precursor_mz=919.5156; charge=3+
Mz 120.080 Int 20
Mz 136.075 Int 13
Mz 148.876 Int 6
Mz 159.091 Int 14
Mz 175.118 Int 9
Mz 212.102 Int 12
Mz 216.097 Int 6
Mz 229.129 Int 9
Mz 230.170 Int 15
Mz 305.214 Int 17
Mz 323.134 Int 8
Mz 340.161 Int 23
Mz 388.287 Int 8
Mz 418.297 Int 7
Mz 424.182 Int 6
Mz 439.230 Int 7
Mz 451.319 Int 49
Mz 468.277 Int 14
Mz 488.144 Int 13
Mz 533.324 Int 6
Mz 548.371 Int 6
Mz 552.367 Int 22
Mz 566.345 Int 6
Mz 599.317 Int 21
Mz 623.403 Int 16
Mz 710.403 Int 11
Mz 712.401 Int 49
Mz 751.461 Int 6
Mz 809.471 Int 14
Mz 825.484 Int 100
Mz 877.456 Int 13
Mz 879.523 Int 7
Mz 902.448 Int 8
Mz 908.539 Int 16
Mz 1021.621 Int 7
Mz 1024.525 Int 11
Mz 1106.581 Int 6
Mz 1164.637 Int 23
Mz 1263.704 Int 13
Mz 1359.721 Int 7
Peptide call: (+304.21)-YMLLPNQVWDSIIQQATK(+304.21)
Reliability: high, 99%
Error: +0.8 ppm
Matched intensity: 65%
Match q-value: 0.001
From protein: Exportin-1 (Xpo1, Q6P5F9)
Position in protein: 657-674
Order not shown by the fragments: P5-Q7, W9-I13
Ions assigned: y(1) +K(+304.21) = 451.319 | y(2) +T = 552.367 | y(3) +A = 623.403 | y(4) +Q = 751.461 | y(5) +Q = 879.523 | b(1) +(+304.21)-Y = 468.277 | b(2) +M = 599.317 | b(3) +L = 712.401 | b(4) +L = 825.484 | b(7) +PNQ = 1164.637 | b(8) +V = 1263.704 | int(PN) = 212.102 | int(PNQ) = 340.161 | int(PNQV) = 439.230 | immonium Y = 136.075 | immonium W = 159.091 | tag ion = 305.214

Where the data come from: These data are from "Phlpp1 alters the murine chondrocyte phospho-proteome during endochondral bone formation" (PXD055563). Taxonomy: Mus musculus. Experimental condition: material: chondrocytes; extract: total protein (unenriched); fraction: 01. Peptides were generated by digestion with trypsin. Data acquired on Orbitrap Fusion Lumos.